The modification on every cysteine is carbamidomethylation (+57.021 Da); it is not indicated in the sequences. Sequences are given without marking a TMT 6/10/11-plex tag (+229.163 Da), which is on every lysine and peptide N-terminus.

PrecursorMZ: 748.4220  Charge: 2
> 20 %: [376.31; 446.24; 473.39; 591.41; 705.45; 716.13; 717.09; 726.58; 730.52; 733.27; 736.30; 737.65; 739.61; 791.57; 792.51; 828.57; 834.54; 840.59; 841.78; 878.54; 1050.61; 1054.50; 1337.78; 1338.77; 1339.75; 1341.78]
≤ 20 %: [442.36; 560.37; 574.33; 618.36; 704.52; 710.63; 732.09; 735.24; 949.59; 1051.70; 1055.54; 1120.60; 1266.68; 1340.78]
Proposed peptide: SETASSLSQK (near certain)
Matched intensity: 34%; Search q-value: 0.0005; Protein: Inactive tyrosine-protein kinase PEAK1 (PEAK1, Q9H792); Protein's organism: Homo sapiens
Annotation: y1 at 376.31; y3 at 591.41; y4 at 704.52; y5 at 791.57; y6 at 878.54; y7 at 949.59; y8 at 1050.61; b2 at 446.24; b4 at 618.36; b5 at 705.45; b6 at 792.51; b9 at 1120.60; y3-NH3 at 574.33; p-H2O(2+) at 739.61; y8 iso1 at 1051.70

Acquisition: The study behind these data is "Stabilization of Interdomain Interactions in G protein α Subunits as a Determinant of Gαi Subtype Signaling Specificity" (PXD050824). Species of origin: Homo sapiens. Digestion was done with trypsin. Instrument and fragmentation method: Orbitrap Fusion, CID. Fragment tolerance: 0.5 m/z.